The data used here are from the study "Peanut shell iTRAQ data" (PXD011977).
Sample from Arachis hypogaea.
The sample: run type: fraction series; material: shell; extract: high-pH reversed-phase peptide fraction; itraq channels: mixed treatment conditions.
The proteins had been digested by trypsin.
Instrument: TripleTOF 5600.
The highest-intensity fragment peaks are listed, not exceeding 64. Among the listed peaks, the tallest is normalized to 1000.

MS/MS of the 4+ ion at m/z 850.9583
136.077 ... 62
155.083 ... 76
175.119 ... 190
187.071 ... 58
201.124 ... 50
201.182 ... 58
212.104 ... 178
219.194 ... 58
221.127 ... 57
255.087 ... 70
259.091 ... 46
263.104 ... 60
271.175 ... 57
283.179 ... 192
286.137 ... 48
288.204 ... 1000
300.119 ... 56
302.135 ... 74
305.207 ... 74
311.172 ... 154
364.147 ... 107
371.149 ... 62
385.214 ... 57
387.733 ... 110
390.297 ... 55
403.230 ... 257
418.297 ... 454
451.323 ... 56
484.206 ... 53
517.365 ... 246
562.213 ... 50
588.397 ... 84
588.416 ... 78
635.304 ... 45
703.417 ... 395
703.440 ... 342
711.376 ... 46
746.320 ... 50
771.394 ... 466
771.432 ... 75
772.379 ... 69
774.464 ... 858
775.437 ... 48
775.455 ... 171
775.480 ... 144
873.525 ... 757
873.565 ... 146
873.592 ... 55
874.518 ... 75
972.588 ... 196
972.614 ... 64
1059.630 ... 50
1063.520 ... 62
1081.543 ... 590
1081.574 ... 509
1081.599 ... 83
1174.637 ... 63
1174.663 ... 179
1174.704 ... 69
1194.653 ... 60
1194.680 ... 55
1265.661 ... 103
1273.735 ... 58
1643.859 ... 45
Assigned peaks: internal PG 155.083, y1 175.119, internal AD 187.071, internal PGG 212.104, internal FD 263.104, y2-NH3 271.175, y2 288.204, internal VSD 302.135, internal PGGV 311.172, a1 390.297, y3 403.230, b1 418.297, internal PGVDN(+0.98) 484.206, b2 517.365, b3 588.397, b4 703.440, y7 771.394, b5 774.464, b6 873.525, b7 972.614, b8 1059.630, y11 1081.574, b9 1174.663, y12 1194.653, y13 1265.661, b10 1273.735, b14-H2O 1643.859
Assignment: (+304.21)-IVADAVVSDVADTTFDLVALPGGVPGVDN(+0.98)LR, 0.99
Mods: an iTRAQ 8-plex tag on the N-terminus and deamidation on N29 | Elemental formula: C144[13C]7H246N37[15N]O50 | Precursor mass error: -1.2 ppm | Share of listed intensity explained: 64% | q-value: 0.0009 | Precursor neutral mass: 3399.804 Da